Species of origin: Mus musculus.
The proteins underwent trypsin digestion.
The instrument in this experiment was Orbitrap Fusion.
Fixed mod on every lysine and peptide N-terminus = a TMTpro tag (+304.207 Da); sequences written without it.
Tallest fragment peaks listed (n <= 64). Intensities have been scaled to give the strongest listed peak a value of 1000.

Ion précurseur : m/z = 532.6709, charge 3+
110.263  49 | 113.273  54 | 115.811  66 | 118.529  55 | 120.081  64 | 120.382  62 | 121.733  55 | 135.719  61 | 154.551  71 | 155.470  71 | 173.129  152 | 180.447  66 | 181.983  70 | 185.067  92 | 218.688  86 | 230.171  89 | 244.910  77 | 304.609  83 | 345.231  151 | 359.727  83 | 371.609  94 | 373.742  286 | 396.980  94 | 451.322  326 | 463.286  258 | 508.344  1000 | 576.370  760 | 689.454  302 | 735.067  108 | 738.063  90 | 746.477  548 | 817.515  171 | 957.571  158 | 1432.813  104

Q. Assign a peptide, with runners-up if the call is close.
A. ASILGAASIGK
ID confidence: 99%
Could also be: none close

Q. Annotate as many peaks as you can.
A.
y1+	451.32
y2+	508.34
b2+	463.29
b3+	576.37
b4+	689.45
b5+	746.48
b6+	817.52
b8-H2O+	957.57

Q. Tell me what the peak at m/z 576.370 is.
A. Peak at m/z 576.370, assigned b3+: the first 3 residues (ASI), charge 1+.

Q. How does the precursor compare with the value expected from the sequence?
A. The theoretical m/z is 532.6707, which gives an error of +0.3 ppm.

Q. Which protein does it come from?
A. Phospholipase DDHD1 (Ddhd1, Q80YA3), residues 392 to 402.

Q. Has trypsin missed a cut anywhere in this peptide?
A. No.